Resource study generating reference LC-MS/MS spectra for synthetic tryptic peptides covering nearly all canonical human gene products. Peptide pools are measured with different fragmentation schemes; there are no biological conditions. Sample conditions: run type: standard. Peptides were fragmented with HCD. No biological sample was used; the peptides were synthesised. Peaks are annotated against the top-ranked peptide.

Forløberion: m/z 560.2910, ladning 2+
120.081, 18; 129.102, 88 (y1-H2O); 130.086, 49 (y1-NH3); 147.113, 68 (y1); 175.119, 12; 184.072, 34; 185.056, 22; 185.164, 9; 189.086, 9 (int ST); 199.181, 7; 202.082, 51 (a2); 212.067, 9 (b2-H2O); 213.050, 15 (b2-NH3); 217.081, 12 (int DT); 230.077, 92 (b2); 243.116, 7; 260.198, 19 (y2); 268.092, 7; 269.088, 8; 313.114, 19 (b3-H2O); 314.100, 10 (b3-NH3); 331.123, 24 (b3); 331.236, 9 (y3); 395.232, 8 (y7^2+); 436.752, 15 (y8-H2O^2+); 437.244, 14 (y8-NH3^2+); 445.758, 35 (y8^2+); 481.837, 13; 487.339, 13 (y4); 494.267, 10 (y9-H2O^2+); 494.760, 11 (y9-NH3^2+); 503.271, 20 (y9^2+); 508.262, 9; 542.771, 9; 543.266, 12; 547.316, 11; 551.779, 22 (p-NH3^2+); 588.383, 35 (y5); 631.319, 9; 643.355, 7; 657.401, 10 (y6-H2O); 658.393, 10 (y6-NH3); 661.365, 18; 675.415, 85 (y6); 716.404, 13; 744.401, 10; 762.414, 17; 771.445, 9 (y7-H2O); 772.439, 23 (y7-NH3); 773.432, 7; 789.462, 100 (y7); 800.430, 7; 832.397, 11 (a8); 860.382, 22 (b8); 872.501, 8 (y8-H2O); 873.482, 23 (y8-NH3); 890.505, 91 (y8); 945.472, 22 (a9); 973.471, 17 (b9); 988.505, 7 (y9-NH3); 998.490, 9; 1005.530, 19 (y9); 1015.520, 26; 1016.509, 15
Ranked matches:
1) NDTNSTRALK	99%
PTMs: none
Molecular formula: C44H78N16O18
Calculated monoisotopic mass: 1118.5680 Da
Error: -0.5 ppm
Cleavages seen: 9 of 9
Residues the ladder does not order: none